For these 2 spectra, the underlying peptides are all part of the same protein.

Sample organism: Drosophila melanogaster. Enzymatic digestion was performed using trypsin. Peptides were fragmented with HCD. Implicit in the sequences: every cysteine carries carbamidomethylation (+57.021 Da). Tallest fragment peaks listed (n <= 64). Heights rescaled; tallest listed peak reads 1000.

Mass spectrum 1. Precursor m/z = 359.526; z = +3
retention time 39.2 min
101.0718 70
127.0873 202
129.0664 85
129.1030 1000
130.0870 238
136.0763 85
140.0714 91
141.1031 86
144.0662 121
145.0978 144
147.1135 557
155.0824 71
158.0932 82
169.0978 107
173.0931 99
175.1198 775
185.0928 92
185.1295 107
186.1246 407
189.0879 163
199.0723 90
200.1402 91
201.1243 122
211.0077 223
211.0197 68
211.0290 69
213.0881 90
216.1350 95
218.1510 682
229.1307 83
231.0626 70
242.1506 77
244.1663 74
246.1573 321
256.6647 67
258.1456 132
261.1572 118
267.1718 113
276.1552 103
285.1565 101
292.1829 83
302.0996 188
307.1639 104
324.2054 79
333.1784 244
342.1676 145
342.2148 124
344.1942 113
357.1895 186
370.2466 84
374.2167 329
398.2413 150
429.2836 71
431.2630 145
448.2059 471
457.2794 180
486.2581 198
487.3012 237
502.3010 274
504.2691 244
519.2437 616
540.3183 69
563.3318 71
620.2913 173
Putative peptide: SKAGLTADDAK (0.99)
Matched peaks: {"129.10": "y1-H2O", "130.09": "y1-NH3", "147.11": "y1", "200.14": "y2-H2O", "201.12": "y2-NH3", "216.14": "b2", "218.15": "y2", "242.15": "int. AGL", "302.10": "int. ADD", "333.18": "y3", "344.19": "b4", "370.25": "int. KAGL", "429.28": "a5", "448.21": "y4", "457.28": "b5", "519.24": "y5", "540.32": "b6-H2O", "620.29": "y6"}

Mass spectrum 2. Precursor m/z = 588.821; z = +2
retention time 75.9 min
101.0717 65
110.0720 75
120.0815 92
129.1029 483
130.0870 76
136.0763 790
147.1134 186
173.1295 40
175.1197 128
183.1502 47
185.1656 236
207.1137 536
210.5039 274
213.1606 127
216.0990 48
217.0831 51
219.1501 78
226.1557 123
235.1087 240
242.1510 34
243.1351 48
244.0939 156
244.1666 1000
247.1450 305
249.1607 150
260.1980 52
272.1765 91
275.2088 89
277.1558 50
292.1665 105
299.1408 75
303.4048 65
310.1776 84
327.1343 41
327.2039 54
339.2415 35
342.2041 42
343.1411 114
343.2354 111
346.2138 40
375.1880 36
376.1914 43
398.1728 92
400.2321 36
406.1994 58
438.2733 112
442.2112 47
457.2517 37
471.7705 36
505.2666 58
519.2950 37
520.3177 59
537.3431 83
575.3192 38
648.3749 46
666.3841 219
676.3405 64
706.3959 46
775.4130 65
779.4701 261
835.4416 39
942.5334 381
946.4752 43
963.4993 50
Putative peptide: AYYIEVYKK (0.99)
Matched peaks: {"129.10": "y1-H2O", "130.09": "y1-NH3", "136.08": "Y immonium", "147.11": "y1", "207.11": "a2", "235.11": "b2", "275.21": "y2", "342.20": "int. IEV", "398.17": "b3", "406.20": "int. YIE", "438.27": "y3", "471.77": "y7²⁺", "505.27": "int. YIEV", "520.32": "y4-NH3", "537.34": "y4", "648.37": "y5-H2O", "666.38": "y5", "779.47": "y6", "942.53": "y7"}

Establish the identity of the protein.
Acyl-CoA binding protein 6, isoform A (Acbp6, Q9VS21).

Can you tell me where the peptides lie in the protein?
SKAGLTADDAK (57-67), AYYIEVYKK (68-76).

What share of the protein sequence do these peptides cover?
They cover 24% of the protein, 20 of its 82 residues.